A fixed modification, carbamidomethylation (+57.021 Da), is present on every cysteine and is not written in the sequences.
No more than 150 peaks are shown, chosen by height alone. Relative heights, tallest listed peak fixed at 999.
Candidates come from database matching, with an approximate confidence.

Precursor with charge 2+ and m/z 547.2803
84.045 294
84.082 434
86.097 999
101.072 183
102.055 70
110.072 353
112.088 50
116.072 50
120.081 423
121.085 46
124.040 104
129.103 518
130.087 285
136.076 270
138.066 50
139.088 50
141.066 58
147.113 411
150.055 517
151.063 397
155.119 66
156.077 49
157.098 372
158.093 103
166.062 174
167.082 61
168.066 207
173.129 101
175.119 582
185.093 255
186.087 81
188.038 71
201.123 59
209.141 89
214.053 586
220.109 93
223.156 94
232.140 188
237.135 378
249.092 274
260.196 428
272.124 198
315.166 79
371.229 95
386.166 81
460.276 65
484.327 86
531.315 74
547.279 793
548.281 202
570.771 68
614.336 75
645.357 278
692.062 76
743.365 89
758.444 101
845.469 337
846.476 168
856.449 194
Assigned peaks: L/I immonium = 86.097 | precursor++ = 547.279 | y_1-H2O = 129.103 | K-NH3 immonium = 84.082 | y_2 = 260.196 | y_1 = 147.113 | y_8 = 845.469 | E-H2O immonium = 84.045 | y_1-NH3 = 130.087 | y_6 = 645.357 | b_2 = 249.092 | b_2-CH4SO = 185.093 | b_3-CH4SO = 272.124 | y_8 isotope = 846.476 | y_7 = 758.444 | y_3-H2O = 371.229 | internal-NAAE = 386.166 | internal-SIN = 315.166 | y_5 = 531.315 | E immonium = 102.055 | y_4 = 460.276
Matches: {"TM(+15.99)SINAAELK": "99%"}
Chemical formula: C45H80N12O17S | Calculated monoisotopic mass: 1092.5485 Da | Precursor mass error: -2.3 ppm | Share of listed intensity explained: 48% | Precursor neutral mass: 1092.546 Da

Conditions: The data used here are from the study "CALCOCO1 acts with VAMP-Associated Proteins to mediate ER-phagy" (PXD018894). Organism(s): Homo sapiens. The sample: strain: Flp-In T-REx HEK293; material: cell lysate; genotype: stable expression of EGFP-CALCOCO1; treatment: bait: EGFP-CALCOCO1; extract: GFP immunoprecipitate. Proteins were proteolysed with trypsin. Spectra from Q Exactive, fragmentation method HCD.